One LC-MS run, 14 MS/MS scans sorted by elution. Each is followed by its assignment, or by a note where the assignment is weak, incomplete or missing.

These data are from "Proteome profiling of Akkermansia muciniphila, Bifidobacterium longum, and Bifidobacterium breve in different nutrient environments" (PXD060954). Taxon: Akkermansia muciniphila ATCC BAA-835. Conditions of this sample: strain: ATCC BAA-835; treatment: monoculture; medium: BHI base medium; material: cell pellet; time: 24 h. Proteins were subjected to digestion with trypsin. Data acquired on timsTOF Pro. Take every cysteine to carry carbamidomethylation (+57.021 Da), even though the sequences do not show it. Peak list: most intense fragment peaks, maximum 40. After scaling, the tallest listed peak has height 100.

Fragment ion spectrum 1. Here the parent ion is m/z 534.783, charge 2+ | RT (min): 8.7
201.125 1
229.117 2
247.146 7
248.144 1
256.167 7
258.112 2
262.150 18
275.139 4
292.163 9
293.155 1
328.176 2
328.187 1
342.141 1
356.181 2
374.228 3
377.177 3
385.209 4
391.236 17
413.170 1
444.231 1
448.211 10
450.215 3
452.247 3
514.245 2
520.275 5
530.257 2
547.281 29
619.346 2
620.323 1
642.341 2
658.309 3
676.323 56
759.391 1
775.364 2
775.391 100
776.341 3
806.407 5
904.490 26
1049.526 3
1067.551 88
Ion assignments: 262.15 -> y2; 377.18 -> y3; 448.21 -> y4; 547.28 -> y5; 676.32 -> y6; 775.39 -> y7; 452.25 -> y8++; 292.16 -> b2; 391.24 -> b3; 520.28 -> b4; 619.35 -> b5; 530.26 -> y5-NH3; 658.31 -> y6-H2O; 275.14 -> b2-NH3; 229.12 -> int. VE; 328.19 -> int. VEV
Best candidate: YKVEVADSR with an M+2 precursor
P(correct): 99%
Modifications: none; Residues the ladder does not order: S8-R9

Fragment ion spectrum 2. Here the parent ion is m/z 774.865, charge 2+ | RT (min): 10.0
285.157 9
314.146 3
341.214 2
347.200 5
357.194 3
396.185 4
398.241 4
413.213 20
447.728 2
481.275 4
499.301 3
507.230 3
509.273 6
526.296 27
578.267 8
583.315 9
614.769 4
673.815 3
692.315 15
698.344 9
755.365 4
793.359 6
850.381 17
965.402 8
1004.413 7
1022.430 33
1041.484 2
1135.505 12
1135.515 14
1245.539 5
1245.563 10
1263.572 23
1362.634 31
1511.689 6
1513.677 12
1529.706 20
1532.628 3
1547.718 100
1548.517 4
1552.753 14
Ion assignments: 347.20 -> y3; 507.23 -> y4; 578.27 -> y5; 692.32 -> y6; 793.36 -> y7; 850.38 -> y8; 965.40 -> y9; 1022.43 -> y10; 1135.52 -> y11; 1263.57 -> y12; 1362.63 -> y13; 285.16 -> b3; 413.21 -> b4; 526.30 -> b5; 583.32 -> b6; 698.34 -> b7; 755.37 -> b8; 1041.48 -> b11; 1004.41 -> y10-H2O; 1245.56 -> y12-H2O; 396.19 -> b4-NH3; 509.27 -> b5-NH3; 1547.72 -> precursor; 341.21 -> int. VQL; 398.24 -> int. VQLG
Best candidate: GQVQLGDGTNACTAR with an M+1 precursor
P(correct): 99%
Modifications: only the fixed ones; Residues the ladder does not order: G1-Q2, T13-R15

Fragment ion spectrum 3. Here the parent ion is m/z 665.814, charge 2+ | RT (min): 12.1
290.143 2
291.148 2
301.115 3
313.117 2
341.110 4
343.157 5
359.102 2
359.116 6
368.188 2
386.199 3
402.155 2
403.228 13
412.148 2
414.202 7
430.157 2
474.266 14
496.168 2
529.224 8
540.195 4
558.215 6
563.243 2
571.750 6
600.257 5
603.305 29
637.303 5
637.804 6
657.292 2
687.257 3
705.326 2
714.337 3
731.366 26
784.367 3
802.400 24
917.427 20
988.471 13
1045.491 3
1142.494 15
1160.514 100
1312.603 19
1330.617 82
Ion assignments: 290.14 -> y2; 403.23 -> y3; 474.27 -> y4; 603.31 -> y5; 731.37 -> y6; 802.40 -> y7; 917.43 -> y8; 988.47 -> y9; 1045.49 -> y10; 1160.51 -> y11; 637.30 -> y12++; 343.16 -> b4; 414.20 -> b5; 529.22 -> b6; 600.26 -> b7; 386.20 -> y3-NH3; 714.34 -> y6-NH3; 1142.49 -> y11-H2O; 571.75 -> y11-H2O++; 657.29 -> precursor-NH3++; 1330.62 -> precursor; 359.12 -> int. N[Deamidated]GAD; 637.80 -> y12++ isotope
Best candidate: GIN[Deamidated]GADAQEALDR
P(correct): 99%
Modifications: deamidation on N3; Residues the ladder does not order: D12-R13

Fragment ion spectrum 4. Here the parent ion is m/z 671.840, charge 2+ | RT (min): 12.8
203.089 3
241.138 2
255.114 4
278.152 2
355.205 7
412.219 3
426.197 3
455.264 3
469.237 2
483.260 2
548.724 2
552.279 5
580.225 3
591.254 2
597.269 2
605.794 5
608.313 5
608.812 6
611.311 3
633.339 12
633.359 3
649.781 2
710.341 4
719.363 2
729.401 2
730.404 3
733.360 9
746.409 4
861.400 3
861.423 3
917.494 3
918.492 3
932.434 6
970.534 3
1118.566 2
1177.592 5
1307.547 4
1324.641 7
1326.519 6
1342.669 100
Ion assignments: 633.34 -> y5; 746.41 -> y6; 917.49 -> y8; 426.20 -> b4; 597.27 -> b6; 710.34 -> b7; 355.21 -> y3-H2O; 729.40 -> y6-NH3; 580.23 -> b6-NH3; 1342.67 -> precursor
Best candidate: PQAEGNIPYTPR
P(correct): 40%

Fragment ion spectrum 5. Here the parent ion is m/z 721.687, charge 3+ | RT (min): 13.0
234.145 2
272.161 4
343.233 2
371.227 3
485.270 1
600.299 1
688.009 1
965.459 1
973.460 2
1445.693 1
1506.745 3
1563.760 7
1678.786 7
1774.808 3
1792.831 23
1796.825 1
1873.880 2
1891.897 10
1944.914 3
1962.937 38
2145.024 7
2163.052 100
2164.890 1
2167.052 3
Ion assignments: 234.15 -> y2; 1506.75 -> y14; 1563.76 -> y15; 1678.79 -> y16; 1792.83 -> y17; 1891.90 -> y18; 1962.94 -> y19; 688.01 -> y20+++; 272.16 -> b3; 371.23 -> b4; 485.27 -> b5; 600.30 -> b6; 965.46 -> b19++; 1774.81 -> y17-H2O; 1873.88 -> y18-H2O; 1944.91 -> y19-H2O; 973.46 -> y19-NH3++; 343.23 -> a4; 2163.05 -> precursor
Best candidate: TVAVNN[Deamidated]GPNHLHGGIQGFDSK
P(correct): 90%
Modifications: deamidation on N6; Residues the ladder does not order: P8-D19, S20-K21

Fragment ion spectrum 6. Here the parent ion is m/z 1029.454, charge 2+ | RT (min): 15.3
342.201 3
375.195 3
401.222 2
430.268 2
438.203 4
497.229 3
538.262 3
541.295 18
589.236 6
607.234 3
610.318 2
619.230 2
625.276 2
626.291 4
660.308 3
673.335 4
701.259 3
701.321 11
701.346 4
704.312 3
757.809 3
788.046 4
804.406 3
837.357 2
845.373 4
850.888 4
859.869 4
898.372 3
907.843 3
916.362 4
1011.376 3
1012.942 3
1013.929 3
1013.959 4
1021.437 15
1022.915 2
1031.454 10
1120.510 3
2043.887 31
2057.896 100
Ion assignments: 375.20 -> y3; 538.26 -> y4; 845.37 -> y7; 1031.45 -> y8; 916.36 -> y16++; 342.20 -> b3; 541.30 -> b5; 701.32 -> b6; 907.84 -> y16-NH3++; 2057.90 -> precursor
Best candidate: IIDAQCPN[Deamidated]GGWGYSYNNK
P(correct): 80%

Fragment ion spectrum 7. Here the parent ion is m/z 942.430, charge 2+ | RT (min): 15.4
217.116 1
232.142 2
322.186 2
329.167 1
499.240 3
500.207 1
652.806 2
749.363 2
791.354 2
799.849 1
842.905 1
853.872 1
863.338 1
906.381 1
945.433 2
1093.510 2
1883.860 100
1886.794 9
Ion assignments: 322.19 -> y2; 791.35 -> y7; 906.38 -> y8; 499.24 -> b5; 749.36 -> b7; 1093.51 -> b11; 1883.86 -> precursor
Best candidate: PSAWGLHGTADPEGADFR
P(correct): 80%

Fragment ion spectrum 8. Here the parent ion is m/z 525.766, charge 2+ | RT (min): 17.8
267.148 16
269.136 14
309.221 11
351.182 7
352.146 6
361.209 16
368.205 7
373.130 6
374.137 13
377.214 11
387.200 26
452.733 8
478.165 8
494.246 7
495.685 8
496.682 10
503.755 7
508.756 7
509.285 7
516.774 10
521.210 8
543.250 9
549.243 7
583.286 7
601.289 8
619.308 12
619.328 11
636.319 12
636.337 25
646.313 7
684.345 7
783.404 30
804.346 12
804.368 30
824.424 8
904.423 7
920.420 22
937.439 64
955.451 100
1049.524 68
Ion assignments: 361.21 -> y3; 636.34 -> y5; 783.40 -> y6; 937.44 -> y8; 543.25 -> b5; 904.42 -> b8; 619.31 -> y5-NH3; 920.42 -> y8-NH3
Best candidate: IN[Ammonia-loss]GFQFDVK
P(correct): 75%

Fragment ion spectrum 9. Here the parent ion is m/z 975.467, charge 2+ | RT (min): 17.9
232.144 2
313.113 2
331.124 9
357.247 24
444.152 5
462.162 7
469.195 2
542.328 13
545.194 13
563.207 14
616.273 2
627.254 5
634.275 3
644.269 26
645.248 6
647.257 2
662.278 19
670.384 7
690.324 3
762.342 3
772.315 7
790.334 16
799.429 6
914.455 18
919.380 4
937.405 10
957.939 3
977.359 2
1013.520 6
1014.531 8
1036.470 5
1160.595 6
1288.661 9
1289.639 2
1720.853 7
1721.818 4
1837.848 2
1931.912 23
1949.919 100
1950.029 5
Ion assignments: 357.25 -> y3; 542.33 -> y5; 670.38 -> y6; 799.43 -> y7; 914.46 -> y8; 1013.52 -> y9; 1160.60 -> y10; 1288.66 -> y11; 1720.85 -> y15; 331.12 -> b3; 462.16 -> b4; 563.21 -> b5; 662.28 -> b6; 790.33 -> b7; 937.41 -> b8; 1036.47 -> b9; 313.11 -> b3-H2O; 444.15 -> b4-H2O; 545.19 -> b5-H2O; 644.27 -> b6-H2O; 645.25 -> b6-NH3; 772.32 -> b7-H2O; 762.34 -> a7; 1949.92 -> precursor
Best candidate: N[Deamidated]NTMTVQFVDEQGQPIK
P(correct): 90%
Lower-ranked matches: NN[Deamidated]TMTVQFVDEQGQPIK, 5%
Same sequence; the site is what is uncertain.
Modifications: deamidation on N1; Residues the ladder does not order: N1-N2, G13-Q14, P15-K17

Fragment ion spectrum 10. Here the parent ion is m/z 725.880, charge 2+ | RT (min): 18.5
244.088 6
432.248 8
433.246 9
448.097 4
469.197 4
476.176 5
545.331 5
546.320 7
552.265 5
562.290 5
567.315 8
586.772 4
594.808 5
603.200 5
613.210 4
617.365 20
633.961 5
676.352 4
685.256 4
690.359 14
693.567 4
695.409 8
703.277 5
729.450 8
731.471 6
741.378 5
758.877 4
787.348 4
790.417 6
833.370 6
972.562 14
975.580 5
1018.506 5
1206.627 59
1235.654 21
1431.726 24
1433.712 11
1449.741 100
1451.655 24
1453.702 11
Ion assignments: 432.25 -> y4; 545.33 -> y5; 729.45 -> y7; 972.56 -> y10; 476.18 -> b4; 603.20 -> b6-NH3
Best candidate: VDNM[Oxidation]GSVIAIVEGK with an M+3 precursor
P(correct): 80%

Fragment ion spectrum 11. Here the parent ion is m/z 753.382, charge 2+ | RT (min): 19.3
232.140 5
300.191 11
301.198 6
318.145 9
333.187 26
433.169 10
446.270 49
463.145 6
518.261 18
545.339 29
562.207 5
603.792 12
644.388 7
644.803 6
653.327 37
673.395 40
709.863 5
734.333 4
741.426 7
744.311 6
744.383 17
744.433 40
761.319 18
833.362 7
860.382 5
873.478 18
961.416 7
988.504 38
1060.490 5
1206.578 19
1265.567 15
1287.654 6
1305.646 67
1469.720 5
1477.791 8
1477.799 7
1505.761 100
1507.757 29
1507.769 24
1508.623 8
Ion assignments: 232.14 -> y2; 333.19 -> y3; 446.27 -> y4; 545.34 -> y5; 673.40 -> y6; 744.43 -> y7; 873.48 -> y8; 988.50 -> y9; 1206.58 -> y10; 603.79 -> y10++; 1305.65 -> y11; 653.33 -> y11++; 709.86 -> y12++; 300.19 -> b3; 518.26 -> b4; 833.36 -> b7; 961.42 -> b8; 1060.49 -> b9; 644.80 -> y11-NH3++; 744.31 -> b6-H2O; 744.38 -> precursor-H2O++; 1505.76 -> precursor; 318.15 -> int. VW[Dioxidation]; 433.17 -> int. VW[Dioxidation]D; 463.15 -> int. W[Dioxidation]DE
Best candidate: SLVW[Dioxidation]DEAQVLTGR
P(correct): 90%
Modifications: dioxidation on W4; Residues the ladder does not order: G12-R13

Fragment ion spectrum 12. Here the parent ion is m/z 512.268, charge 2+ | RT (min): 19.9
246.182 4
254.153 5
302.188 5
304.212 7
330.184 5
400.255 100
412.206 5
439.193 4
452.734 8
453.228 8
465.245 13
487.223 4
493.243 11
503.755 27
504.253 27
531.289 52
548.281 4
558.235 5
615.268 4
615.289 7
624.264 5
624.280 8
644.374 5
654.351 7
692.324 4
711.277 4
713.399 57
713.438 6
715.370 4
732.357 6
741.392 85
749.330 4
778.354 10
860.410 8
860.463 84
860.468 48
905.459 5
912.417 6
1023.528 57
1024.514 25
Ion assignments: 246.18 -> y2; 400.26 -> y4; 531.29 -> y5; 644.37 -> y6; 713.40 -> y7; 860.47 -> y8; 493.24 -> b4; 624.28 -> b5; 778.35 -> b7; 465.25 -> a4; 503.76 -> precursor-NH3++; 1023.53 -> precursor; 504.25 -> precursor-NH3++ isotope
Best candidate: YFS[Dehydrated]LMPGVK
P(correct): 90%
Modifications: dehydration on S3; Residues the ladder does not order: P6-G7, V8-K9

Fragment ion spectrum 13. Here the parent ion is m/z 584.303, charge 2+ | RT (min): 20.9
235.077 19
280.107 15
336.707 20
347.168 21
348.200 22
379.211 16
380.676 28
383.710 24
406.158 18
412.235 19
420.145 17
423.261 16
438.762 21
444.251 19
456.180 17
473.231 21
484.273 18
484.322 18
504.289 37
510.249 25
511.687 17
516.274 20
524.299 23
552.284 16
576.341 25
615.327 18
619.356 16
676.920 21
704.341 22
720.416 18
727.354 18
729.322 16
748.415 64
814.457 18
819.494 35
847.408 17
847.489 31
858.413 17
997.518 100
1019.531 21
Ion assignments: 504.29 -> b5; 748.42 -> b7; 847.49 -> b8; 819.49 -> a8
Best candidate: VPHLGLMVGNM
P(correct): 55%

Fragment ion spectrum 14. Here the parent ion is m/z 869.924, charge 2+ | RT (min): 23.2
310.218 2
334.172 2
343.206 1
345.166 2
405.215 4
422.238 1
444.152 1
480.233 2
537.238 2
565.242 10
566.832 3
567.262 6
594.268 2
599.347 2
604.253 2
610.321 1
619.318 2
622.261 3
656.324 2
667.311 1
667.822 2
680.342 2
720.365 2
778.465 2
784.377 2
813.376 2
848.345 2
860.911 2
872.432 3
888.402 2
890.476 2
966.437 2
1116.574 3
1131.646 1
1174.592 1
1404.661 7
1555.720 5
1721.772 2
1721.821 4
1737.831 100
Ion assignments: 480.23 -> y4; 567.26 -> y5; 680.34 -> y6; 890.48 -> y8; 1116.57 -> y10; 667.31 -> y12++; 1404.66 -> y13; 784.38 -> y14++; 334.17 -> b3; 405.22 -> b4; 565.24 -> b5; 622.26 -> b6; 848.35 -> b8; 604.25 -> b6-H2O; 594.27 -> a6; 860.91 -> precursor-NH3++; 1737.83 -> precursor; 444.15 -> int. CGPE
Best candidate: LGYACGPEPLISAMMK with an M+1 precursor
P(correct): 99%
Modifications: only the fixed ones; Residues the ladder does not order: L1-G2, P7-E8, P9-L10, A13-K16